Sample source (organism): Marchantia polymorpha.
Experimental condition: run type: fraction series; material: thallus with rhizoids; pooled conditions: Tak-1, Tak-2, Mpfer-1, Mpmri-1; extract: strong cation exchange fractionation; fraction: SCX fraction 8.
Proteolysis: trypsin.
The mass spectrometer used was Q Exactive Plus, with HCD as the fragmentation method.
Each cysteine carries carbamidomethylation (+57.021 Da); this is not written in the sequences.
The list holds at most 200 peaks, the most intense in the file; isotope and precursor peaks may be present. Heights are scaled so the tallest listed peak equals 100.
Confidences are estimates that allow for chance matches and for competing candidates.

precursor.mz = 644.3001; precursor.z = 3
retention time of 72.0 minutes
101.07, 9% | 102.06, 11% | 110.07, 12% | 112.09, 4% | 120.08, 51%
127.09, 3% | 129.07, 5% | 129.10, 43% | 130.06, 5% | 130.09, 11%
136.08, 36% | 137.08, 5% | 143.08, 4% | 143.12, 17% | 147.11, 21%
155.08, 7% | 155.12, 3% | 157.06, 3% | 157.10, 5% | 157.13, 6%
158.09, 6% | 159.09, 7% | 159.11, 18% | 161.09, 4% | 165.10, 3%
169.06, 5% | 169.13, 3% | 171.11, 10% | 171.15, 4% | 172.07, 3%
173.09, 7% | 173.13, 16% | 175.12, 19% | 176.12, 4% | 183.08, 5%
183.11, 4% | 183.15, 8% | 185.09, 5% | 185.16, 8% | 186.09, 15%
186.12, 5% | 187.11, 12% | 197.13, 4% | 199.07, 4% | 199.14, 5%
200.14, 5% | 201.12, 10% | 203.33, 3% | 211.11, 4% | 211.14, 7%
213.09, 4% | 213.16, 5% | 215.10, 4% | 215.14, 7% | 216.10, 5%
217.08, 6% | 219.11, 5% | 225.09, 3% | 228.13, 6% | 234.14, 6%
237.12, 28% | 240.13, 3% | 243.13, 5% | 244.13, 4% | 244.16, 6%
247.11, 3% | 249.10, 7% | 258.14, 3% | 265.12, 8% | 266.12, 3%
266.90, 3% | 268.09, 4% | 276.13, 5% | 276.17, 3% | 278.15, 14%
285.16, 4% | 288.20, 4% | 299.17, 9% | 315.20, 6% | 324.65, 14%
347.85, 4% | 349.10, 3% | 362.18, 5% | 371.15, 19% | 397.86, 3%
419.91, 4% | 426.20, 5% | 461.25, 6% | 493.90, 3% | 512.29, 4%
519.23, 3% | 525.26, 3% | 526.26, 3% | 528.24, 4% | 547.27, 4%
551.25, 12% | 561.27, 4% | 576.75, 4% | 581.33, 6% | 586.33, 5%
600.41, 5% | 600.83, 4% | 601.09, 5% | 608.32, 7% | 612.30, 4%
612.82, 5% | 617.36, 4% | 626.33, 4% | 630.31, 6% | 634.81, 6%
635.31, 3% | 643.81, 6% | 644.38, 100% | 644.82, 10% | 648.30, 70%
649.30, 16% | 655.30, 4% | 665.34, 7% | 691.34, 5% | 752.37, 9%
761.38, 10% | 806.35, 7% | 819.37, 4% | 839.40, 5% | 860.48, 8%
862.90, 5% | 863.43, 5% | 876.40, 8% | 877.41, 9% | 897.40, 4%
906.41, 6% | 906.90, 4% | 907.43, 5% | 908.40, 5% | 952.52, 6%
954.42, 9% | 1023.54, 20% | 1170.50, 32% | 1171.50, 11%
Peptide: KAGGFFGSSDTDIPSADMK, probability 99%
Mods: none; Molecular formula: C83H127N21O30S; Monoisotopic mass: 1929.8778 Da; Intensity explained: 35%; From protein: CYRIA/CYRIB Rac1 binding domain-containing protein (Mp_5g00460, A0AAF6BDG3); Location: 536-554; Protein's organism: Marchantia polymorpha; Residues whose order the peaks leave open: K1-A2, G3-F5, S15-D17
Peaks accounted for:
648.30 → y6
120.08 → b3-H2O 2+
129.10 → y1-H2O
1170.50 → b12
147.11 → y1
371.15 → int PSAD
649.30 → y6 M+1
186.09 → int AGG
278.15 → y2
324.65 → y6 2+
551.25 → y5
1171.50 → b12 M+1
130.09 → y1-NH3
761.38 → y7
954.42 → b10
877.41 → y8 M+1
752.37 → b8
876.40 → y8
608.32 → b6
665.34 → b7
461.25 → b5
200.14 → b2
839.40 → b9
528.24 → b11 2+
576.75 → b12-H2O 2+
183.11 → b2-NH3
240.13 → b3-NH3
519.23 → b11-H2O 2+